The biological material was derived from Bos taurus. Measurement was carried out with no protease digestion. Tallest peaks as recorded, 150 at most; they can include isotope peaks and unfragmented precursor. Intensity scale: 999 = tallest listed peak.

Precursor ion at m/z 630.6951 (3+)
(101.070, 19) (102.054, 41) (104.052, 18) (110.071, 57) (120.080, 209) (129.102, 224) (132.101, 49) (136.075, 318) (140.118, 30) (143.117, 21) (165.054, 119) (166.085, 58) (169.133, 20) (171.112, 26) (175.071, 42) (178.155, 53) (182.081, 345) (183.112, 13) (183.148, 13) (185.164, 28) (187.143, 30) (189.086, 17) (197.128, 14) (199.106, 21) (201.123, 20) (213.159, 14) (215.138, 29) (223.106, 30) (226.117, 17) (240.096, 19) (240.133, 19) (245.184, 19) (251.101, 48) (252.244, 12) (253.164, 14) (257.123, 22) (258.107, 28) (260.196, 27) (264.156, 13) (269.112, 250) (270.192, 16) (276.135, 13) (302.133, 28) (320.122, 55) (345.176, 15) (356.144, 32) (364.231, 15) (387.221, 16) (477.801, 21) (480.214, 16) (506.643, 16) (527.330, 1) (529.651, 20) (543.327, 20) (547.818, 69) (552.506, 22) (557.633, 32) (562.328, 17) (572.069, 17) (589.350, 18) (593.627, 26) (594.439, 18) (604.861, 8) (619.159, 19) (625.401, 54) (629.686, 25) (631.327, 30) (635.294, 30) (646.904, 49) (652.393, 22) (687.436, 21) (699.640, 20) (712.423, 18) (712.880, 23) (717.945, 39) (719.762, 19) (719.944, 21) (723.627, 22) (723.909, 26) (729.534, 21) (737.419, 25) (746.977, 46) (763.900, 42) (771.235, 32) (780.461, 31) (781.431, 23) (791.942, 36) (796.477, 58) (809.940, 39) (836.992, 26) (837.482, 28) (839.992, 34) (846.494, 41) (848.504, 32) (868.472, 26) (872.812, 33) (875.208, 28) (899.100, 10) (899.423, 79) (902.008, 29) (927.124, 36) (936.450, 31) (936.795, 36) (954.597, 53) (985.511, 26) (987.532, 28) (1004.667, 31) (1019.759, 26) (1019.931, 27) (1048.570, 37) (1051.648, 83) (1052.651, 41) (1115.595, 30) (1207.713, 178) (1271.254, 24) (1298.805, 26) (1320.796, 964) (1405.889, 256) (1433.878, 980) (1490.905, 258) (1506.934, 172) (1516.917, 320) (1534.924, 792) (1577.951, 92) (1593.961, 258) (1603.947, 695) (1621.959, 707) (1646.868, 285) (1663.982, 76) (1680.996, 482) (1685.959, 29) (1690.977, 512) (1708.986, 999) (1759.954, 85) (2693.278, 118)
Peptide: LRLLEPTRDLLLTSSY
Match confidence: 0.99
Other contenders: nothing close
Modified residues: none
Theoretical neutral mass: 1889.0622 Da
Stretches of unproven order: L1-R2, L3-E5, P6-D9
Explained peaks:
Imm-E: 102.054
Imm-Y: 136.075
int(PT-CO): 171.112
int(SS): 175.071
y1: 182.081
int(LT-CO): 187.143
int(TS): 189.086
int(LT-H2O): 197.128
int(PT): 199.106
int(LT): 215.138
y2-H2O: 251.101
b2-NH3: 253.164
y2: 269.112
b2: 270.192
y3: 356.144
b9^2: 547.818
b5: 625.401
b11-NH3^2: 652.393
b10: 1207.713
b11: 1320.796
a12: 1405.889
b12: 1433.878
a13: 1506.934
b13-H2O: 1516.917
b13: 1534.924
a14: 1593.961
b14-H2O: 1603.947
b14: 1621.959
a15: 1680.996
b15-H2O: 1690.977
b15: 1708.986
y15-NH3: 1759.954